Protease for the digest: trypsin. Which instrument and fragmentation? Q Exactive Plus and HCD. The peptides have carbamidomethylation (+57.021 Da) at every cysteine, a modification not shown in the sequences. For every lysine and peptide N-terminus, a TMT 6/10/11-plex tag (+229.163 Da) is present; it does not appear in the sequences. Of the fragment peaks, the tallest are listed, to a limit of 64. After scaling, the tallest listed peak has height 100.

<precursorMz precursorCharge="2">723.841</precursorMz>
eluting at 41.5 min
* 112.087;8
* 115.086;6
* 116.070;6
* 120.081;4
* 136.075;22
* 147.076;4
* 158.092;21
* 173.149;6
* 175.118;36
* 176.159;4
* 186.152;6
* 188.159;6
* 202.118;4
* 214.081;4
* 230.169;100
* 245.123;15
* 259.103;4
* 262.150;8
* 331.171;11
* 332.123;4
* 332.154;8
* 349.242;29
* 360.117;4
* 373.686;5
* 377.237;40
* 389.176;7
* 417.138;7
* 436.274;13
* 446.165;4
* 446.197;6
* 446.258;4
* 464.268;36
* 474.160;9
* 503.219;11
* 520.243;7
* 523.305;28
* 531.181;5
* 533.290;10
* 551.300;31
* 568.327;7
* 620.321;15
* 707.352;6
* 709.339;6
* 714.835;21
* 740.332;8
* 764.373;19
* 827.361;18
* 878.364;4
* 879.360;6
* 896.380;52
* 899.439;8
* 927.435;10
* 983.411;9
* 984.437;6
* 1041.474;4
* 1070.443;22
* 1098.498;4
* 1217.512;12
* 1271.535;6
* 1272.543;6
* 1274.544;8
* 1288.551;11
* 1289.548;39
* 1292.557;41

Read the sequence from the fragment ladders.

Precursor at m/z 723.841 and 2+, hence neutral mass 1445.667 Da.

y series, C-terminal residue first, counted from water plus a proton (19.018):
y1 175.118: +156.100 = R
y2 262.150: +87.032 = S
y? 520.243: +258.093 = maybe E + E
y? 740.332: +220.089 = a gap that could be G + Y
y? 827.361: +87.029 = S
y? 896.380: +69.019 = S(-18.01)
y? 983.411: +87.031 = S
y? 1070.443: +87.032 = S
Mass difference, last y ion to MH+: 376.23 = F with the terminal +229.16

b series, N-terminal end first, starting from the mass of a proton (1.007):
b1 377.237: +376.230 = F with the terminal +229.16
b2 464.268: +87.031 = S
b3 551.300: +87.032 = S
b4 620.321: +69.021 = S(-18.01)
b5 707.352: +87.031 = S
b6 764.373: +57.021 = G
b7 927.435: +163.062 = Y
b? 1041.474: +114.039 = maybe N, or G + G
b? 1098.498: +57.024 = G
Taking water and the last b ion from MH+ leaves 330.17 = a gap (residues unknown)

Between the cleavages of b 1098.498 and y 262.150, by the precursor mass: 87.03 = S

These steps get as far as FSSS[Dehydrated]SGY<114.039>GSSR, leaving the gaps open.

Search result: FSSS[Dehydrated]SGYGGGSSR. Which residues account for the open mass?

114.039: GG, 114.043 by calculation
The peptide's calculated mass is 1445.674 Da.

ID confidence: very likely
Ion assignments: 230.169 is tag ion, 896.380 is y(10), 377.237 is b(1), 464.268 is b(2), 175.118 is y(1), 551.300 is b(3), 349.242 is a(1), 523.305 is a(3), 136.075 is immonium Y, 1070.443 is y(12), 714.835 is precursor-H2O²⁺, 158.092 is y(1)-NH3, 764.373 is b(6), 827.361 is y(9), 245.123 is y(2)-NH3, 620.321 is b(4), 436.274 is a(2), 503.219 is y(6)-NH3, 331.171 is y(3)-H2O, 927.435 is b(7), 533.290 is b(3)-H2O, 983.411 is y(11), 740.332 is y(8), 899.439 is a(7), 332.154 is y(3)-NH3, 112.087 is immonium R-NH3, 262.150 is y(2), 520.243 is y(6), 389.176 is y(4)-NH3, 879.360 is y(10)-NH3, 707.352 is b(5), 446.197 is y(5)-NH3, 1098.498 is b(10), 214.081 is internal S[Dehydrated]SG, 120.081 is immonium F, 446.258 is b(2)-H2O, 259.103 is internal GGGS, 878.364 is y(10)-H2O, 1041.474 is b(9)